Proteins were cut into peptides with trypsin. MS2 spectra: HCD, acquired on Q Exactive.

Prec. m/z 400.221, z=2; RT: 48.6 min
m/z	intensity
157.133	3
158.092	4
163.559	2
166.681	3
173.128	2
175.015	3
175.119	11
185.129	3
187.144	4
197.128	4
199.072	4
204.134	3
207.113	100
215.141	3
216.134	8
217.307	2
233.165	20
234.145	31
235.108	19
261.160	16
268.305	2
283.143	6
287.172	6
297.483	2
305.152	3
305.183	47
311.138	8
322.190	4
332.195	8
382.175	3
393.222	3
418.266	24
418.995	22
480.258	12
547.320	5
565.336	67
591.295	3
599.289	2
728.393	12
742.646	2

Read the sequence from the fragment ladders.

With m/z 400.221 and charge 2+, the precursor has a neutral mass of 798.427 Da.

From the C-terminus, the y series, with water plus one proton (19.018) as its origin:
y2 234.145: +215.127 = a gap that may be K + S (this step gives no order)
y3 305.183: +71.038 = A
y4 418.266: +113.083 = L/I
y5 565.336: +147.070 = F
y6 728.393: +163.057 = Y
What is left from the last y ion to MH+: 71.04 = A

b series, read from the N-terminus, beginning at a proton (1.007):
b2 235.108: +234.101 = a gap that may be A + Y, or F + S, or H + P (this step gives no order)
b3 382.175: +147.067 = F

So far the sequence reads AYFLA<215.127>, with masses in place of the unread parts. L = Leu or Ile.

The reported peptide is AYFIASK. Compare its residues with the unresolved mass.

215.127 = SK (calculated 215.127)
Peptide mass: 798.428 Da (calculated).

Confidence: 99%
Matched peaks: 234.145 [y2], 305.183 [y3], 418.266 [y4], 565.336 [y5], 728.393 [y6], 235.108 [b2], 382.175 [b3], 216.134 [y2-H2O], 287.172 [y3-H2O], 547.320 [y5-H2O], 207.113 [a2], 157.133 [internal-IA-CO], 185.129 [internal-IA], 233.165 [internal-FI-CO], 261.160 [internal-FI], 283.143 [internal-YF-CO], 311.138 [internal-YF], 332.195 [internal-FIA]